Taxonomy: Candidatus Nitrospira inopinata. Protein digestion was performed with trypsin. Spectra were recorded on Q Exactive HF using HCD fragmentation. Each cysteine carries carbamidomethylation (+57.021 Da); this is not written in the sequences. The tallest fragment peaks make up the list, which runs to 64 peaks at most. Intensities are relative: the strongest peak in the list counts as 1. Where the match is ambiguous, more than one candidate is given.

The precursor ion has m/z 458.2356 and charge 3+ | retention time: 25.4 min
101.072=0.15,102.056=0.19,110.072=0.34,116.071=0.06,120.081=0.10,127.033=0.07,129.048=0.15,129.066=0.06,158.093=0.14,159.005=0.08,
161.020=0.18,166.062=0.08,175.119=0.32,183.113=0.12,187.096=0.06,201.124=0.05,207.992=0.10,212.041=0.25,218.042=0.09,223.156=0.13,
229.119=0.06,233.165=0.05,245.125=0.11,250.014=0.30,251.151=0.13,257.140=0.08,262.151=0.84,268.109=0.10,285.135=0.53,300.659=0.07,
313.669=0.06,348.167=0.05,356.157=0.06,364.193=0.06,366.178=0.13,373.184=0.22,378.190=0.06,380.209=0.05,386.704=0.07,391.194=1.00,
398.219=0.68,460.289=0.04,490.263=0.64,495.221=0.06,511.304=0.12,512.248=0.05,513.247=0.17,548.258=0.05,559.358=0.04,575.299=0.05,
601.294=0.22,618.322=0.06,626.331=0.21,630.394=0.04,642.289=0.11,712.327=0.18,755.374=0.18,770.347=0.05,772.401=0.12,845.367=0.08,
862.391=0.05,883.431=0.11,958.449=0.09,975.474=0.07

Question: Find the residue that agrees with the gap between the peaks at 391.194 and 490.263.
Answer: They sit 99.069 apart, and that matches valine (V) (residue mass 99.068).

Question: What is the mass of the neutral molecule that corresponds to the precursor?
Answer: 1371.685 Da, the result of (m/z minus 1.00728) times 3.

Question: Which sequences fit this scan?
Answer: IFHIDEQVESR, probability 0.99

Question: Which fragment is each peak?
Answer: 101.072: imm(Q), 102.056: imm(E), 110.072: imm(H), 120.081: imm(F), 158.093: y1-17, 175.119: y1, 187.096: y3-18^2, 201.124: internal-ID-28, 223.156: internal-HI-28, 229.119: internal-ID, 233.165: a2, 245.125: y2-17, 251.151: internal-HI, 257.140: internal-FH-28, 262.151: y2, 285.135: internal-FH, 300.659: y5-18^2, 313.669: b5^2, 366.178: internal-HID, 373.184: y3-18, 378.190: b6^2, 380.209: b3-18, 391.194: y3, 398.219: b3, 490.263: y4, 495.221: internal-HIDE, 511.304: b4, 513.247: internal-FHID, 548.258: y9-17^2, 601.294: y5-17, 618.322: y5, 626.331: b5, 755.374: b6, 845.367: y7-17, 862.391: y7, 883.431: b7, 958.449: y8-17, 975.474: y8

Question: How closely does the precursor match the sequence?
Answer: Compared with the calculated m/z (458.2334), the error amounts to +4.9 ppm.

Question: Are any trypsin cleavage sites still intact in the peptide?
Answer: No site was missed.